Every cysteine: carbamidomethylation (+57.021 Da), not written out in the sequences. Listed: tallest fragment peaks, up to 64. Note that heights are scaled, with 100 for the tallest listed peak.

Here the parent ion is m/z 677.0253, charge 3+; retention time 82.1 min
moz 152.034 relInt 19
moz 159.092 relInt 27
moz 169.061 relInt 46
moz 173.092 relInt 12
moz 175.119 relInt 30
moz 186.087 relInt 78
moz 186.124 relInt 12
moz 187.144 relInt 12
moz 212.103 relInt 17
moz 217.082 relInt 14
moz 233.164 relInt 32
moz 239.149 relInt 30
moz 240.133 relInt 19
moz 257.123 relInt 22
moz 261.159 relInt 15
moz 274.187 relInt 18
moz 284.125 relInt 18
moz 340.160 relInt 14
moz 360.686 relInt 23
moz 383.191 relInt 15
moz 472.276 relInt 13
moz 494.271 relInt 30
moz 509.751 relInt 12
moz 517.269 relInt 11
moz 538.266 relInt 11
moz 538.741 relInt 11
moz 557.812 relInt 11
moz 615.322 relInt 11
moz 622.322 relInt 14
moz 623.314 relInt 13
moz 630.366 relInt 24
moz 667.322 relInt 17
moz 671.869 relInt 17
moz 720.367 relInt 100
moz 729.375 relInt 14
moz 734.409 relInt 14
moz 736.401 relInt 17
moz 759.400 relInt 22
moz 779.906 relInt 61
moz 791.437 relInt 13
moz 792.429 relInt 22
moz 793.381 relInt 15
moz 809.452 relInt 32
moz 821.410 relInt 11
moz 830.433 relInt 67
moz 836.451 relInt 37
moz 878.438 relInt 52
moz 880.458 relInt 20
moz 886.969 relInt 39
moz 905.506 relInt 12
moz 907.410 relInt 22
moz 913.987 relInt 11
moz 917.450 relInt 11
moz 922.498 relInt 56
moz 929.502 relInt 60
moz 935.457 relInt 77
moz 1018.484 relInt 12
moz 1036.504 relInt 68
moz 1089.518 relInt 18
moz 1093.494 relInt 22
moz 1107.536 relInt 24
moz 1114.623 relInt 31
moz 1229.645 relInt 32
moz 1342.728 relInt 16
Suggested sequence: GQATISEIDGKVAEINEVR
Reliability: 99%
Mods: none | Elemental formula: C85H145N25O32 | Error: +2.6 ppm | Matched intensity: 46% | Bond coverage: 13 of 18 | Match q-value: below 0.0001 | Protein: DNA-directed RNA polymerase subunit beta' (rpoC, A0ABM5M3F4) | Location: 967-985 | Observed mass: 2028.054 Da | Order not shown by the fragments: G1-Q2, S6-E7, G10-K11, E14-I15, N16-E17
Fragment ions: y(1) 175.119 | y(2) 274.187 | y(4) 517.269 | y(6) 759.400 | y(7) 830.433 | y(8) 929.502 | y(10) 1114.623 | y(10)^2 557.812 | y(11) 1229.645 | y(11)^2 615.322 | y(12) 1342.728 | y(12)^2 671.869 | y(14)^2 779.906 | y(15)^2 836.451 | y(16)^2 886.969 | y(17)^2 922.498 | b(2) 186.087 | b(3) 257.123 | b(17)^2 878.438 | y(17)-NH3^2 913.987 | b(2)-NH3 169.061 | b(4)-H2O 340.160 | int. AT 173.092 | int. GK 186.124 | int. SE 217.082

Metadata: Derived from Bacillus atrophaeus ATCC 9372. Sample conditions: strain: ATCC 9372; material: spores; extract: SDS-PAGE single band, trypsin digest. Cleaved with trypsin. Analysis was carried out on Q Exactive HF.